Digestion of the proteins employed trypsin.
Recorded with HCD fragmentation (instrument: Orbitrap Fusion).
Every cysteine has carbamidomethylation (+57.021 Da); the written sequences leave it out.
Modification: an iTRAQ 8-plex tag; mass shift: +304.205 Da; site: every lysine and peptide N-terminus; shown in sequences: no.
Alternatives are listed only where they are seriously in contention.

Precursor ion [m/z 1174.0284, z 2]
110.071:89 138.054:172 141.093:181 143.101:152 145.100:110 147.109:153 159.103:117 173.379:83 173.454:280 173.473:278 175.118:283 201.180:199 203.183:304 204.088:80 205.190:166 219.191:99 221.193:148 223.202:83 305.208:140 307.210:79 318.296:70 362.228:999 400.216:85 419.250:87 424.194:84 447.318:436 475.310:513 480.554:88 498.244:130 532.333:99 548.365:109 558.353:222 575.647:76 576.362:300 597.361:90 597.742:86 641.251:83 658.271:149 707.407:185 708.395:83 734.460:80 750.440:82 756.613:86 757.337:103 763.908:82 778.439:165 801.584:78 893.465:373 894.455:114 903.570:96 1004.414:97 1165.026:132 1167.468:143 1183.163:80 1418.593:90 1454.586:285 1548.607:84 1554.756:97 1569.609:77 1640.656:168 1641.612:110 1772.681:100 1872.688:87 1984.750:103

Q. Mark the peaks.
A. y1 at 175.118, y4 at 498.244, y5 at 658.271, y6 at 757.337, y8 at 1004.414, y9 at 1167.468, y12 at 1454.586, y13 at 1569.609, y14 at 1640.656, b1 at 362.228, b2 at 475.310, b3 at 576.362, b4 at 707.407, b5 at 778.439, b6 at 893.465, y3-NH3 at 424.194, y5-NH3 at 641.251, b3-H2O at 558.353, a2 at 447.318, a3 at 548.365, precursor-H2O++ at 1165.026, Imm-H at 110.071

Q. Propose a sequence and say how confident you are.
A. GLTMADTGEYSCVCGHER
Assignment confidence: 99%

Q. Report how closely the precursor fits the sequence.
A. The error is +3.3 ppm, given a calculated m/z of 1174.0246.

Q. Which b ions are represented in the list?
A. b1, b2, b3, b4, b5 and b6.

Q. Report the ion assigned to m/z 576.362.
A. The peak at m/z 576.362 belongs to b3, i.e. the first 3 residues (GLT), charge 1+.